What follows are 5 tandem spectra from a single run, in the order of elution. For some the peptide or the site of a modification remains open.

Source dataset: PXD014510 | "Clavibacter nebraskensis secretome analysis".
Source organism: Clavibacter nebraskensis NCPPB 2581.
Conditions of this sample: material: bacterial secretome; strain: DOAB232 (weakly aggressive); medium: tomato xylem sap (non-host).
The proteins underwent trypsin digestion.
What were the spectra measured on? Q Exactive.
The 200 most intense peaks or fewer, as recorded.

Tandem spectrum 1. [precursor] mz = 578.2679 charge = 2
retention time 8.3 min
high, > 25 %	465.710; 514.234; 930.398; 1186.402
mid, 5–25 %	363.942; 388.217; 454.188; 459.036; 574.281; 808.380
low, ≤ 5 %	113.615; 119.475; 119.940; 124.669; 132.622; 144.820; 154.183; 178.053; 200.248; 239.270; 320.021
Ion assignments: none
Candidate: no reliable match

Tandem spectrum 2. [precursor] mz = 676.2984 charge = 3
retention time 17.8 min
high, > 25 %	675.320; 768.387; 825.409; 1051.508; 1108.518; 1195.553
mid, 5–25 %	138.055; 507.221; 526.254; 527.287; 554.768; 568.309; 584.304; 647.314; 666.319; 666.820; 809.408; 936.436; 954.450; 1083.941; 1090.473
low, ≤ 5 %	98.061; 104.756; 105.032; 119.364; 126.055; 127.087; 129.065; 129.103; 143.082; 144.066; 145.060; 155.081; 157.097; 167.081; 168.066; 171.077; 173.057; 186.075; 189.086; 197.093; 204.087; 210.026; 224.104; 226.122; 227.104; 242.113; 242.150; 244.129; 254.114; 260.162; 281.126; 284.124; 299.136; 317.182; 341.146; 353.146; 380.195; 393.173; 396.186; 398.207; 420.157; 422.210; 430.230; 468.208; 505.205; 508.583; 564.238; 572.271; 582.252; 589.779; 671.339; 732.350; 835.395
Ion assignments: none
Candidate: no peptide assigned

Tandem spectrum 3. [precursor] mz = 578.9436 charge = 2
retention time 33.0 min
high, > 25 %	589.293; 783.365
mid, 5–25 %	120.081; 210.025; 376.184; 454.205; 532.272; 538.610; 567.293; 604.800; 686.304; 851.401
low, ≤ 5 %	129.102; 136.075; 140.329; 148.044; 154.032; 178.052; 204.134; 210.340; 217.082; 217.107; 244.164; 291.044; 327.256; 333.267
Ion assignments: none
Candidate: no confident match

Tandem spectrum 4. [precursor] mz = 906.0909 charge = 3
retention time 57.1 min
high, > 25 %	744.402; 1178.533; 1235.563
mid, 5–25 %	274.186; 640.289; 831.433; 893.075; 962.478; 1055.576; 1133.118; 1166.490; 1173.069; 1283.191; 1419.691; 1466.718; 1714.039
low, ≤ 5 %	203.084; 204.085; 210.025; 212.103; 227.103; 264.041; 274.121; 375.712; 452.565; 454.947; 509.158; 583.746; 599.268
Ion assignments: none
Candidate: not identified

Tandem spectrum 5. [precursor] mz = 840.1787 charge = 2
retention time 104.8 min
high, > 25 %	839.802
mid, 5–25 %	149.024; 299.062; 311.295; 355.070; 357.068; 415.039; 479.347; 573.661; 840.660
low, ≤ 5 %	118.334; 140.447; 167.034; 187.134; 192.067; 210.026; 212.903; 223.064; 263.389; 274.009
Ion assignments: none
Candidate: no peptide assigned